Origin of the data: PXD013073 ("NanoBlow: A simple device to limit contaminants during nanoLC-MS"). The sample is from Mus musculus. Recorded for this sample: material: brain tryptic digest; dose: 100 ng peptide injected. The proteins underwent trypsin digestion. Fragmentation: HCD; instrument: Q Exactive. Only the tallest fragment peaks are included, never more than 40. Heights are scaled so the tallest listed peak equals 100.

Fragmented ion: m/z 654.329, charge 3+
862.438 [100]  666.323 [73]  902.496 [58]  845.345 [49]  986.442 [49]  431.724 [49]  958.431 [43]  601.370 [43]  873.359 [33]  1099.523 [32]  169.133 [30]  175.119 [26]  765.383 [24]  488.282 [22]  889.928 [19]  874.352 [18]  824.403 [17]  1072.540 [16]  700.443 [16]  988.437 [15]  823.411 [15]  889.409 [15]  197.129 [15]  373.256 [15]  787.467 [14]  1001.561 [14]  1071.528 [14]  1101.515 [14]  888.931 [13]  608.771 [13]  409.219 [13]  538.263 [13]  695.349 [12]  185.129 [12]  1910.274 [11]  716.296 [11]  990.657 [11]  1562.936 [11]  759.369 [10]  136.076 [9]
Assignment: LAMQEFMILPVGAESFR and a sodium ion in place of a proton (+21.982 Da), position not fixed by the fragments (prob. 90%)
Protein's organism: Mus musculus; Precursor neutral mass: 1959.965 Da
Annotated peaks:
* 169.133 = int. PV-CO
* 175.119 = y1
* 185.129 = b2
* 197.129 = int. PV
* 409.219 = y3
* 431.724 = y8++
* 538.263 = y4
* 666.323 = y6
* 759.369 = y13++
* 765.383 = y7
* 823.411 = y14++
* 862.438 = y8
* 873.359 = b7
* 888.931 = y15++
* 986.442 = b8
* 1071.528 = a9
* 1072.540 = a9 iso1
* 1099.523 = b9